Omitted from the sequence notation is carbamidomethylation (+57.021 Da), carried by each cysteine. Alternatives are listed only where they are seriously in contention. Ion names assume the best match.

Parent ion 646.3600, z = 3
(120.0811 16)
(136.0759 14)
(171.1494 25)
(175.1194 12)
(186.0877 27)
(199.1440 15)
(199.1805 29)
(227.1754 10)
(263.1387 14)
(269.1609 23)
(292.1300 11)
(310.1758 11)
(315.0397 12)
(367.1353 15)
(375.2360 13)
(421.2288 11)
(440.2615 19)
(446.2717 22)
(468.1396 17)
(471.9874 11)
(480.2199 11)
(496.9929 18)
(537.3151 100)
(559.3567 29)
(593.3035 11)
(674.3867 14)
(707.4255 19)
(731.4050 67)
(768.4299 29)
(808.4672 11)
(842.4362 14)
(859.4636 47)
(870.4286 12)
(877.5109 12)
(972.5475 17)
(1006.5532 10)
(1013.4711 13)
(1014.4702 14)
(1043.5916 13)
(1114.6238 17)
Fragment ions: y(1) +R = 175.1194; y(3) +SL = 375.2360; y(4) +A = 446.2717; y(5) +L = 559.3567; y(6) +D = 674.3867; y(7) +G = 731.4050; y(8) +Q = 859.4636; y(9) +L = 972.5475; y(10) +A = 1043.5916; y(11) +A = 1114.6238; b(2) +VV = 199.1440; y(8)-NH3 = 842.4362; y(8)-H2O^2 = 421.2288; a(2) = 171.1494; QG internal = 186.0877; YQ internal = 292.1300; imm(F) = 120.0811; imm(Y) = 136.0759
Sequences that fit:
#1 VVSFYQVAALQGDLASLR (prob. 0.90)
PTMs: none
Intensity explained: 48%
Bond coverage: 11 of 17
Protein's organism: Homo sapiens

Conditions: Species: Homo sapiens. Fragmentation was done with HCD.